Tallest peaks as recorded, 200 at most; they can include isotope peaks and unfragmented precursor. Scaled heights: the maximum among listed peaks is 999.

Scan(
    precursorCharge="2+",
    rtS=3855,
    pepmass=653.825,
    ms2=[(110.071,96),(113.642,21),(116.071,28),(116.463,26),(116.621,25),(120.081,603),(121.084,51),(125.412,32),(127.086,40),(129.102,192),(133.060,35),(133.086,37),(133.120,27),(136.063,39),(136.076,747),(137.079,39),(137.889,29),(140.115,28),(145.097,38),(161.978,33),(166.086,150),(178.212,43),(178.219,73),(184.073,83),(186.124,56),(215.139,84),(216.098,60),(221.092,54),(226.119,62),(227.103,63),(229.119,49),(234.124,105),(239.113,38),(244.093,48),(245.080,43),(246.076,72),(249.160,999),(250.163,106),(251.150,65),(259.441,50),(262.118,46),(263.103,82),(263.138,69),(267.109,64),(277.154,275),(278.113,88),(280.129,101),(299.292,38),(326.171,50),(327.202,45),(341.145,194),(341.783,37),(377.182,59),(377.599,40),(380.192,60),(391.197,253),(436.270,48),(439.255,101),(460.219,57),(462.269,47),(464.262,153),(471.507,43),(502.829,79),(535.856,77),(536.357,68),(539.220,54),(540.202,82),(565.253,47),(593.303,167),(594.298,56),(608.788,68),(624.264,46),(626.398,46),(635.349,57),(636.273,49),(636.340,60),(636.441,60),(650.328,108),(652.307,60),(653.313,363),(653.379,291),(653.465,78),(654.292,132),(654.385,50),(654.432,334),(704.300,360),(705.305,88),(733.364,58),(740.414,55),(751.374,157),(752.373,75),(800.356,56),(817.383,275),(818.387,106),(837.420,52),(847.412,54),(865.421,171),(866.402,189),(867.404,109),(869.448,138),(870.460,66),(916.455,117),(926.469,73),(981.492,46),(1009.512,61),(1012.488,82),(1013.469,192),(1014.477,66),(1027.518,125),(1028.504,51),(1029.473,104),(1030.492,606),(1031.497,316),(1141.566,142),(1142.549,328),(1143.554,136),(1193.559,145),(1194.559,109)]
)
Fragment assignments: 110.071 (imm. H); 120.081 (imm. F); 121.084 (imm. F isotope); 136.076 (imm. Y); 137.079 (imm. Y isotope); 166.086 (y1); 216.098 (TN internal); 239.113 (HE-CO internal); 249.160 (a2); 250.163 (a2 isotope); 251.150 (LH internal); 262.118 (y2-H2O); 263.103 (y2-NH3); 267.109 (HE internal); 277.154 (b2); 278.113 (YN internal); 280.129 (y2); 327.202 (NVL internal); 377.182 (YNV internal); 380.192 (LHE internal); 391.197 (b3); 464.262 (NVLH internal); 704.300 (y6); 705.305 (y6 isotope); 740.414 (b6); 800.356 (y7-NH3); 817.383 (y7); 818.387 (y7 isotope); 869.448 (b7); 916.455 (y8); 926.469 (b8); 1009.512 (b9-H2O); 1012.488 (y9-H2O); 1013.469 (y9-NH3); 1014.477 (y9-NH3 isotope); 1027.518 (b9); 1030.492 (y9); 1031.497 (y9 isotope); 1141.566 (b10); 1193.559 (y10); 1194.559 (y10 isotope)
Matches:
1. LYNVLHEGTNF [0.99]
Mods: none
Chemical formula: C60H87N15O18
Calculated mass: 1305.6354 Da
Bonds covered: 10 of 10
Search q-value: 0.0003
Species: Homo sapiens
Measured neutral mass: 1305.635 Da
Residues the ladder does not order: none

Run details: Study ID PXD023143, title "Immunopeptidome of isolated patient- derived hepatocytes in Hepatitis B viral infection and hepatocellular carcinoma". The sample is from Homo sapiens. Sample details: extract: HLA-I bound peptides (immunoprecipitation). Measurement was carried out with no protease digestion. Mass spectrometer: Orbitrap Fusion Lumos. Fragmentation method: HCD.